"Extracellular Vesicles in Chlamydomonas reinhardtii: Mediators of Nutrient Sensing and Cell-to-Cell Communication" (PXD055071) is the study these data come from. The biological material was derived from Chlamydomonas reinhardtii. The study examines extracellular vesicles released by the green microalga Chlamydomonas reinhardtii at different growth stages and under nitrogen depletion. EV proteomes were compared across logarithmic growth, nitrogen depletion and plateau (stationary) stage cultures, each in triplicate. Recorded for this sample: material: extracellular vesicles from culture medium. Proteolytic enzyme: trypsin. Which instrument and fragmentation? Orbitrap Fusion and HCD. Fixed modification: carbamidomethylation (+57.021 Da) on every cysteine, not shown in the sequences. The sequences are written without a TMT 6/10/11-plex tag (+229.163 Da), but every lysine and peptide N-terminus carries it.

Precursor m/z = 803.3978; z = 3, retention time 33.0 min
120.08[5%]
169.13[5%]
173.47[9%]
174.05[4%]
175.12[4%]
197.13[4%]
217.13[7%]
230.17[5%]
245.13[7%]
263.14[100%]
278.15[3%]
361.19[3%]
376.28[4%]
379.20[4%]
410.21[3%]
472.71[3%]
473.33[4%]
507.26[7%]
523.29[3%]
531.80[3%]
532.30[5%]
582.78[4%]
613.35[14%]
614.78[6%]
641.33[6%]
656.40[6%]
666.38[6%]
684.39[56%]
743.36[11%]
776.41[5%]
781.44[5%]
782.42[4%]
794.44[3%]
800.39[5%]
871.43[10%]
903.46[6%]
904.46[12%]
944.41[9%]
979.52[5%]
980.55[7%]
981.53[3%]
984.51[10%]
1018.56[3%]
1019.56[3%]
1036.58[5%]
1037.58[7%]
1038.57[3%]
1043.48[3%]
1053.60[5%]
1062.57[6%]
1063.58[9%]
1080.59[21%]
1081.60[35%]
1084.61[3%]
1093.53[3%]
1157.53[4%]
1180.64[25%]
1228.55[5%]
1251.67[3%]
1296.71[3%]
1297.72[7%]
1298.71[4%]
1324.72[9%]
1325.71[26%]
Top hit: YAM(ox)DW(diox)VNAPVLADAYIYR
Chance of being right: 35%
Peak identities:
m/z 175.12: y1+ +R
m/z 800.39: y6+
m/z 871.43: y7+ +A
m/z 984.51: y8+ +L
m/z 1180.64: y10+ +PV
m/z 1251.67: y11+ +A
m/z 944.41: b5+
m/z 1043.48: b6+ +V
m/z 1157.53: b7+ +N
m/z 1228.55: b8+ +A
m/z 230.17: tag ion